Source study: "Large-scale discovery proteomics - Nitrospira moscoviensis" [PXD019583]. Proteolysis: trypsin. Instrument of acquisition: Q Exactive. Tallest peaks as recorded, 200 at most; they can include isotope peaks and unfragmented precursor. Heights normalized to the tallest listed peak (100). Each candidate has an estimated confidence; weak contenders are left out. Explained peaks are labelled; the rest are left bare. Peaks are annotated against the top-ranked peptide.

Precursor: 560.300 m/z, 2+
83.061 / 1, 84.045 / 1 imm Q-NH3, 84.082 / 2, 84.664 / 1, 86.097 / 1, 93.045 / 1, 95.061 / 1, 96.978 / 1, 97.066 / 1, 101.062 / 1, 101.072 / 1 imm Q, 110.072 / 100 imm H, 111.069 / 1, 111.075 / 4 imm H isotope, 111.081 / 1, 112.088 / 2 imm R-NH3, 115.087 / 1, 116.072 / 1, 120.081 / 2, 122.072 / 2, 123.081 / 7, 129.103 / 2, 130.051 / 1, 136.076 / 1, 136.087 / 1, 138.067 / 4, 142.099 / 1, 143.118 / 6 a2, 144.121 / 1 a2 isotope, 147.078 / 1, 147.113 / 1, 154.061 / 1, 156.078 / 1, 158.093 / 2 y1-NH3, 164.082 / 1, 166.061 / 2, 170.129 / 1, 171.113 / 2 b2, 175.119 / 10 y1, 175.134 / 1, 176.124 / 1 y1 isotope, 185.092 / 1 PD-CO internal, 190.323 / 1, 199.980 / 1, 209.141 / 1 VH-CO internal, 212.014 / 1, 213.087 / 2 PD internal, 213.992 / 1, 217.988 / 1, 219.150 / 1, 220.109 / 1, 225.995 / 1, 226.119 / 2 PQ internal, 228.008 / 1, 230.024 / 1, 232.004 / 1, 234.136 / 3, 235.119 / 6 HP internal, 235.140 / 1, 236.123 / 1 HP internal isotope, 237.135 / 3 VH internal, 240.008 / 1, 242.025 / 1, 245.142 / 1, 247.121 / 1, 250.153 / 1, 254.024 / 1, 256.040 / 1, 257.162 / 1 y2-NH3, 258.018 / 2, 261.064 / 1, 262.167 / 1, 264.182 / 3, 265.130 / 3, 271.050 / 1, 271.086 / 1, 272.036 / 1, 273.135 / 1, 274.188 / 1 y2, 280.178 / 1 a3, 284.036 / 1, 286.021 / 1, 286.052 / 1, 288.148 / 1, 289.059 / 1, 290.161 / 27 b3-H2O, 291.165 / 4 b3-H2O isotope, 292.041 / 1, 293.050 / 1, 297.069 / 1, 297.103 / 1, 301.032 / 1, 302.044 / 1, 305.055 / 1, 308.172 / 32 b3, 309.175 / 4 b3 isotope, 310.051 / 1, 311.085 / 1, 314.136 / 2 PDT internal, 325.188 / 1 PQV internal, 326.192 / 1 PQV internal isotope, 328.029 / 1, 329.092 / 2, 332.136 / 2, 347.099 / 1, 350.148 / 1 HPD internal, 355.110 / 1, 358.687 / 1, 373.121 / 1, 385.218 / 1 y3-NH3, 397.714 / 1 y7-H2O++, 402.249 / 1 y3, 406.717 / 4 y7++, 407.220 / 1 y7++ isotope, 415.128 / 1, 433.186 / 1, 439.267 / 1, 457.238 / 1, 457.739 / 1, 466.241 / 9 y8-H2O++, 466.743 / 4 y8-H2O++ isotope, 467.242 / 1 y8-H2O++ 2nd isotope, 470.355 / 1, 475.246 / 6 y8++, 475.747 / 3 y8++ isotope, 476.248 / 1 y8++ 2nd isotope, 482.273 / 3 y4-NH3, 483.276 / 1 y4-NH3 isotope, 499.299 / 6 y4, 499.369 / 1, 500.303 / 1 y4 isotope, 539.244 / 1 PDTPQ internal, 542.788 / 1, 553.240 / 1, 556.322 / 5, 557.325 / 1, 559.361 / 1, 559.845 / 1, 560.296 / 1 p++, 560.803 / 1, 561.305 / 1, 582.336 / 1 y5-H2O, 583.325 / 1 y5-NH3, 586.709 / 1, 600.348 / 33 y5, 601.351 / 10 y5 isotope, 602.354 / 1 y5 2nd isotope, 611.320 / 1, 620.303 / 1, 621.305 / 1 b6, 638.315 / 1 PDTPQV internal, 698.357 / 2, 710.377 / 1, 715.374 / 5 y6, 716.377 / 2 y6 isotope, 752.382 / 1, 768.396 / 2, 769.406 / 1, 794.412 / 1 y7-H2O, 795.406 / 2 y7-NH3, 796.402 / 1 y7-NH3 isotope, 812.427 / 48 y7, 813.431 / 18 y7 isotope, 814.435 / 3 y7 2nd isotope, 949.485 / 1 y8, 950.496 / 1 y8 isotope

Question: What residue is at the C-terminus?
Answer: Arginine (R).

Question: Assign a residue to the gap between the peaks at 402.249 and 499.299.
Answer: The gap equals 97.050 and corresponds to proline (P), which has a residue mass of 97.053.

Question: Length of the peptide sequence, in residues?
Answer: It contains 10 residues.

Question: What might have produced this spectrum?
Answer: AVHPDTPQVR
Match probability: 0.99